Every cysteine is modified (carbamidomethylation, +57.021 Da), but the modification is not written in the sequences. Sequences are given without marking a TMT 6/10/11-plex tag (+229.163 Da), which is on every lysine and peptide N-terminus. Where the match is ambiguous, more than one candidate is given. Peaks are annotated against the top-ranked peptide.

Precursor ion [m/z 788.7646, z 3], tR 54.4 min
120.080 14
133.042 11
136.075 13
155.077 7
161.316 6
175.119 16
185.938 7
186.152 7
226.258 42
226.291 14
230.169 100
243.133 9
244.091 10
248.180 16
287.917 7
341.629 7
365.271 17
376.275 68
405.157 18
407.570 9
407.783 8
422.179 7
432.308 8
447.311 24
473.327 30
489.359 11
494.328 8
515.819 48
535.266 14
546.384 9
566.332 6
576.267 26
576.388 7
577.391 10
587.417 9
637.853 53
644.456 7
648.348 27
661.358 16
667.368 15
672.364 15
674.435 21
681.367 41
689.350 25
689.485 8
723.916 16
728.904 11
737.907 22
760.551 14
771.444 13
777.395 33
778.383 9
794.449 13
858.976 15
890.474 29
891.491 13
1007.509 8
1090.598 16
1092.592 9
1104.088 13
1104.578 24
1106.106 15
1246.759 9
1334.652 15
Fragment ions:
* 175.119 = y1 +R
* 422.179 = y3 +CS
* 535.266 = y4 +I
* 648.348 = y5 +I
* 777.395 = y6 +E
* 890.474 = y7 +I
* 1090.598 = y9 +SL
* 1334.652 = y11 +ED
* 587.417 = b1 +K
* 644.456 = b2 +G
* 407.783 = b4(2+) +LG
* 515.819 = b6(2+) +TD
* 637.853 = b8(2+) +ED
* 681.367 = b9(2+) +S
* 737.907 = b10(2+) +L
* 794.449 = b11(2+) +I
* 858.976 = b12(2+) +E
* 405.157 = y3-17
* 672.364 = b9-18(2+)
* 728.904 = b10-18(2+)
* 133.042 = imm(C(cam))
* 230.169 = intact tag
Proposed peptide: KGLGTDEDSLIEIICSR
Match confidence: 0.99
PTMs: only the fixed ones; Theoretical neutral mass: 2363.2772 Da; Error: -2.2 ppm; Share of listed intensity explained: 46%; Bonds covered: 12 of 16; Termini: one end was not made by the enzyme; Stretches of unproven order: L3-G4, T5-D6, E7-D8, C15-S16

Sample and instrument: Sample organism: Homo sapiens. The sample: strain: SaOS-2; material: osteosarcoma cells; tmt mix: MST4 overexpression and empty vector control, three replicates each. Proteolysis was carried out with trypsin. MS instrument: Orbitrap Fusion | fragmentation: HCD.